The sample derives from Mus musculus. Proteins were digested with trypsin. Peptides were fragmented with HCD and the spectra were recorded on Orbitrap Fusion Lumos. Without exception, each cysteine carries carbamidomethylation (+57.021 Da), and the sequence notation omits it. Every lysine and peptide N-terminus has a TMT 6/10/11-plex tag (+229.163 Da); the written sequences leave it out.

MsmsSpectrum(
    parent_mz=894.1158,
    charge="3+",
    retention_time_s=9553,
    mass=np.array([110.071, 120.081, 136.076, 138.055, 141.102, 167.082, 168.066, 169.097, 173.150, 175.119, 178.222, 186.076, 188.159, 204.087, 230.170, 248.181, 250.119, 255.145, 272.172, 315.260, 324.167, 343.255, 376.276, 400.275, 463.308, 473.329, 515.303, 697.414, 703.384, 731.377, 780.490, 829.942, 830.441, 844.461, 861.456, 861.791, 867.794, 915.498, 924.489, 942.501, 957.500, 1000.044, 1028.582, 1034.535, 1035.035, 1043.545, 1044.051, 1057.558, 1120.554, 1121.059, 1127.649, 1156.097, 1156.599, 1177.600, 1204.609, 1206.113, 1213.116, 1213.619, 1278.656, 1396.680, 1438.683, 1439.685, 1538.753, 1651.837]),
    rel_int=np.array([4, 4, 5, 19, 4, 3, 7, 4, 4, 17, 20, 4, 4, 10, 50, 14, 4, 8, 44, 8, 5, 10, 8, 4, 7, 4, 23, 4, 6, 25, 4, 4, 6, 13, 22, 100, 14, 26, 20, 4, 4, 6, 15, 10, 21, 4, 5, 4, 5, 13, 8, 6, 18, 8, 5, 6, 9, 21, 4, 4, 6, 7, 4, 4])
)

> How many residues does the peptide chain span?
Number of residues: 22.

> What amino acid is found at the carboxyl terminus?
The residue is arginine (R).

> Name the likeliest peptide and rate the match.
1. LGDSELALVCSQRPASLSQS(+79.97)PR - 0.95

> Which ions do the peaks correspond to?
175.119 y1+
272.172 y2+
343.255 b1+
400.275 b2+
515.303 b3+
731.377 b5+
844.461 b6+
915.498 b7+
1028.582 b8+
1127.649 b9+
829.942 b13++
957.500 b16++
1057.558 b18++
255.145 y2-NH3+
924.489 y9-H3PO4+
1034.535 y19-H3PO4++
1120.554 y21-H3PO4++
1156.097 b20-H3PO4++
315.260 a1+
703.384 a5+
861.456 p-H3PO4+++
230.170 cleaved tag
830.441 b13++ isotope
1035.035 y19-H3PO4++ isotope
1121.059 y21-H3PO4++ isotope